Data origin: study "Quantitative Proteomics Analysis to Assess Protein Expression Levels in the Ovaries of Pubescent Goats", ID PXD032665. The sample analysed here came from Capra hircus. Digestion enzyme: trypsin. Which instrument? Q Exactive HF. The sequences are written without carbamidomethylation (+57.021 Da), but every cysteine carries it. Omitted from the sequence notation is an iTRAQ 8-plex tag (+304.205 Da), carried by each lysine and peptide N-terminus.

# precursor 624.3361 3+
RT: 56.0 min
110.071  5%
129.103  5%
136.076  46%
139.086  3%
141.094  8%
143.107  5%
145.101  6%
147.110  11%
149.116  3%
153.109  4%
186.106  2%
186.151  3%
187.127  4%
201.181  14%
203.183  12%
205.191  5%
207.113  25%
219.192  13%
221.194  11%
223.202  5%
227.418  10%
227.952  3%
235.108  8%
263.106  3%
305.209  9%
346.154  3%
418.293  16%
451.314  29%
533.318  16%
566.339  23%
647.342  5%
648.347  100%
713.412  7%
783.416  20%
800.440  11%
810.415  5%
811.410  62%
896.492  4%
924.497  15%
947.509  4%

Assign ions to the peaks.
b3 = 648.347, b4 = 811.410, Y immonium = 136.076, y1 = 451.314, internal FS-CO = 207.113, y2 = 566.339, y4-NH3 = 783.416, b2 = 533.318, b1 = 418.293, b5 = 924.497, y4 = 800.440, cleaved tag = 305.209, internal FS = 235.108, y3 = 713.412, a5 = 896.492, y5 = 947.509

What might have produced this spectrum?
1. LN(+0.98)DYIFSFDK (prob. 99%)

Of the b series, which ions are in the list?
b1, b2, b3, b4 and b5.

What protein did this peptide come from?
Arginine--tRNA ligase, cytoplasmic (RARS1, A0A452FHC1), residues 513 to 522; it is shared, with other genes numbering 4.

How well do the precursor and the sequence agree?
Calc. m/z 624.3397, error -5.8 ppm.

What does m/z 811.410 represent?
m/z 811.410 is labelled b4, which refers to the first 4 residues (LNDY), charge 1+.